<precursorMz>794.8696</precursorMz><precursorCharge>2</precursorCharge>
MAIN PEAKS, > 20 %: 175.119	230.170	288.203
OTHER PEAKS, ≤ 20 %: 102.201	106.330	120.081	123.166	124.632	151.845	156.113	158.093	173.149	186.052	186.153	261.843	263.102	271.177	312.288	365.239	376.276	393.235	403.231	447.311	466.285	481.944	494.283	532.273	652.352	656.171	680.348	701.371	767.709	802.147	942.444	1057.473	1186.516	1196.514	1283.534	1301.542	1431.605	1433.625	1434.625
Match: [+229.1629]-YTGEDFDEDLR (confidence 99%)
PTMs: a TMT 6/10/11-plex tag on the N-terminus
Formula: C66[13C]4H102N15[15N]O26
Calculated monoisotopic mass: 1587.7256 Da
Mass error: -0.6 ppm
Explained intensity: 81%
Cleavages seen: 8 of 10
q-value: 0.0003
Protein match: Cytoplasmic dynein 1 heavy chain 1 (DYNC1H1, A0A8C0S0J3)
Position in protein: 2967-2977
Observed mass: 1587.725 Da
Labelled peaks:
- 175.119: y1
- 288.203: y2
- 403.231: y3
- 532.273: y4
- 1196.514: y10
- 393.235: b1
- 494.283: b2
- 680.348: b4
- 942.444: b6
- 1057.473: b7
- 1186.516: b8
- 1301.542: b9
- 158.093: y1-17
- 271.177: y2-17
- 1283.534: b9-18
- 365.239: a1
- 466.285: a2
- 652.352: a4
- 263.102: internal DF
- 120.081: imm. F
- 230.170: cleaved tag

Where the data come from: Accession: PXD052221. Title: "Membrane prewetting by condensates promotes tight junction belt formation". The sample analysed here came from Canis lupus familiaris. Sample conditions: strain: MDCK-II. Digested with trypsin. Analysis was carried out on Orbitrap Fusion Lumos.